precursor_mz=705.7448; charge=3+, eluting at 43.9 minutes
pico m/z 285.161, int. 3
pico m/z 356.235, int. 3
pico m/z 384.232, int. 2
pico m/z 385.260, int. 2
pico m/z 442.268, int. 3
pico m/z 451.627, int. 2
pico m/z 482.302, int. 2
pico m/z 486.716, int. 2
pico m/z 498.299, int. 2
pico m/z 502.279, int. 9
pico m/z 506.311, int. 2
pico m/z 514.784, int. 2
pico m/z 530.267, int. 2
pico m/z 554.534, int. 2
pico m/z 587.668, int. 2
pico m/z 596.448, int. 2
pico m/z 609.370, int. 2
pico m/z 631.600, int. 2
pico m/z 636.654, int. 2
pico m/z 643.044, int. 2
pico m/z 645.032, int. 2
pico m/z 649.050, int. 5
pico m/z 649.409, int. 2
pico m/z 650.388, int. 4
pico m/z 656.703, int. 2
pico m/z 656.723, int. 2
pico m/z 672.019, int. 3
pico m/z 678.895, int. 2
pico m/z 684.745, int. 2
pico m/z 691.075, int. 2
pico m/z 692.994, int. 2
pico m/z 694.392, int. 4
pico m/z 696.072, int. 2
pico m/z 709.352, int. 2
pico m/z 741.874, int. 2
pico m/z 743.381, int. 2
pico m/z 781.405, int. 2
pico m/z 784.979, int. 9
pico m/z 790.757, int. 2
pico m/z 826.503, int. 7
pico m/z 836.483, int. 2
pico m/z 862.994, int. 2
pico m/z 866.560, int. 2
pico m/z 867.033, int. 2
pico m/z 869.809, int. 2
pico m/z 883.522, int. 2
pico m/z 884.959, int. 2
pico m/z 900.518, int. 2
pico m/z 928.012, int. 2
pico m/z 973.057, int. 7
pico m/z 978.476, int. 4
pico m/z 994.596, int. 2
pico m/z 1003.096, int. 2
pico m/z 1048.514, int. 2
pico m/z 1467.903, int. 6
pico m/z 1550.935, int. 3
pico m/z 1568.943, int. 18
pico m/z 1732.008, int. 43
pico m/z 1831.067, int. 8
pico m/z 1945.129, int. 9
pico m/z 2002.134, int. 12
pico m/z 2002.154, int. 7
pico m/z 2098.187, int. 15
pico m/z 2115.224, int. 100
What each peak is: 285.161: b3 | 356.235: a4 | 384.232: b4 | 506.311: y8++ | 530.267: b5-NH3 | 649.050: y17+++ | 649.409: y11++ | 784.979: y14++ | 826.503: y7 | 836.483: b15++ | 928.012: b17-NH3++ | 973.057: y17++ | 994.596: y8-NH3 | 1467.903: y13 | 1550.935: y14-H2O | 1568.943: y14 | 1732.008: y15 | 1831.067: y16 | 1945.129: y17 | 2002.134: y18 | 2115.224: precursor
Peptide call: LGNVYTIGKGTK[Carbamidomethyl]PWVSLPK, probability 30%
Neutral mass: 2114.213 Da

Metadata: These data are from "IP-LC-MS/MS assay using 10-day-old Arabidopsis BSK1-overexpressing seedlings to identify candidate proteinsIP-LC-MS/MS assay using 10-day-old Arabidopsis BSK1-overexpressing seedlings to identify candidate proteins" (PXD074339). The analysed material came from Arabidopsis thaliana. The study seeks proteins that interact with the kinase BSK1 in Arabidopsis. Seedling proteins extracted in sucrose/Tris buffer, anti-GFP magnetic bead immunoprecipitation, DTT reduction, iodoacetamide alkylation, trypsin digestion; Easy-nLC 1200 coupled to timsTOF Pro LC-MS/MS. Sample conditions: material: seedlings; time: 10 days; extract: anti-GFP immunoprecipitation. Cleaved with trypsin. Which instrument and fragmentation? timsTOF Pro and CID.